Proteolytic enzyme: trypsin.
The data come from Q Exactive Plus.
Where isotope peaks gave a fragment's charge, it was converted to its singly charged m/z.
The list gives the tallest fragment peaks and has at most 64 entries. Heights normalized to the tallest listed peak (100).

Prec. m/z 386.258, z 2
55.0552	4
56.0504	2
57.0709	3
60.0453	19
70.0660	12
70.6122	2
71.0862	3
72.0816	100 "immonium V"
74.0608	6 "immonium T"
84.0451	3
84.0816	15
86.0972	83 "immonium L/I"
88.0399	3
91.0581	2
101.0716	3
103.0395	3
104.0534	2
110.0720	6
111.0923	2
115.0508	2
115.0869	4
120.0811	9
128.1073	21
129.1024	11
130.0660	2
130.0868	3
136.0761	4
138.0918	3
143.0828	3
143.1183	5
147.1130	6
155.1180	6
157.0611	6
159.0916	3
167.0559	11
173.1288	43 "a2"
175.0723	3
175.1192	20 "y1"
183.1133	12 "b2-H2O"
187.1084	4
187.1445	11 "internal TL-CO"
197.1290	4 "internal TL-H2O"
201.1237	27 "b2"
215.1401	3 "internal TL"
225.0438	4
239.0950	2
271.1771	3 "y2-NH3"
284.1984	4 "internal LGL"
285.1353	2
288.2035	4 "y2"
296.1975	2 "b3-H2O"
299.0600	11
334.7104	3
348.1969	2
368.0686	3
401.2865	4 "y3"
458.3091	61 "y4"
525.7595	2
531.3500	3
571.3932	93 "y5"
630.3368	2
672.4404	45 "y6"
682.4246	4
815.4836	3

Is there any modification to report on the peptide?
Negative.

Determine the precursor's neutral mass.
With 1.00728 as the proton mass, (m/z − 1.00728) × 2 = 770.501 Da.

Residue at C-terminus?
It is arginine (R).

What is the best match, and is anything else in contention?
VTLGLLR (99%)

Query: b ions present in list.
b2.

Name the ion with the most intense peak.
The ion immonium V gives the peak at m/z 72.0816; it corresponds to the immonium ion of valine.